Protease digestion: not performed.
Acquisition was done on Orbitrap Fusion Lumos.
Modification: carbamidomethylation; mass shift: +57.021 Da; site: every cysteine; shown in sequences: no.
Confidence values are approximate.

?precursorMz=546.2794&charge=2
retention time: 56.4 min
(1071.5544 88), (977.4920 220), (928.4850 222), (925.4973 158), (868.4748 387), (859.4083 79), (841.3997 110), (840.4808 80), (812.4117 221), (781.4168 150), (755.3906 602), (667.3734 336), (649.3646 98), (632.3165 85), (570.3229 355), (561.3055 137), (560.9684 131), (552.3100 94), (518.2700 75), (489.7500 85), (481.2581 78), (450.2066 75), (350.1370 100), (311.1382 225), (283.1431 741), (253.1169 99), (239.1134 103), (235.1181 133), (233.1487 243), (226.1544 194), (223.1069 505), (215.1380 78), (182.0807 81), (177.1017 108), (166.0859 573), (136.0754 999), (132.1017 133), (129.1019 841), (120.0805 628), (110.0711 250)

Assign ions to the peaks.
y(1) +L at 132.1017, y(2) +T at 233.1487, y(5) +HTV at 570.3229, y(6) +P at 667.3734, y(7) +N at 781.4168, y(8) +F at 928.4850, b(2) +YF at 311.1382, b(7) at 859.4083, y(2)-18 at 215.1380, y(5)-18 at 552.3100, y(6)-18 at 649.3646, b(7)-18 at 841.3997, a(2) at 283.1431, internal PH at 235.1181, internal HT at 239.1134, internal NPHT at 450.2066, immonium H at 110.0711, immonium F at 120.0805, immonium Y at 136.0754

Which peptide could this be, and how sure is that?
YFNPHTVTL
Confidence: 0.99
Another precursor seems to contribute: LPKTEEGLGF, charge 2, m/z 545.79; its peaks: y(1) at 166.0859, y(2) at 223.1069, b(7) at 755.3906, b(8) at 868.4748, b(9) at 925.4973, y(9) at 977.4920